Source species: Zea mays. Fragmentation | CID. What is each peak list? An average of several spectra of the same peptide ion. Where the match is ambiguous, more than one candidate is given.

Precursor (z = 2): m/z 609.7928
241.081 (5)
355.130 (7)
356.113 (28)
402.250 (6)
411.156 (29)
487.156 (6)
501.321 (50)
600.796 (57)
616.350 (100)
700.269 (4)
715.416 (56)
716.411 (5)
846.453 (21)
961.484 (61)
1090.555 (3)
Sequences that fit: {"QEDMVDVNLR": 0.99}
Modifications: none; Explained intensity: 93%; Order taken from the database: Q1-E2, N8-R10
Fragment annotation: y3 at 402.250; y4 at 501.321; y5 at 616.350; y6 at 715.416; y7 at 846.453; y8 at 961.484; b2-NH3 at 241.081; b3-H2O at 355.130; b3-NH3 at 356.113; b4-NH3 at 487.156; b6-H2O at 700.269; p-H2O²⁺ at 600.796; y6+i at 716.411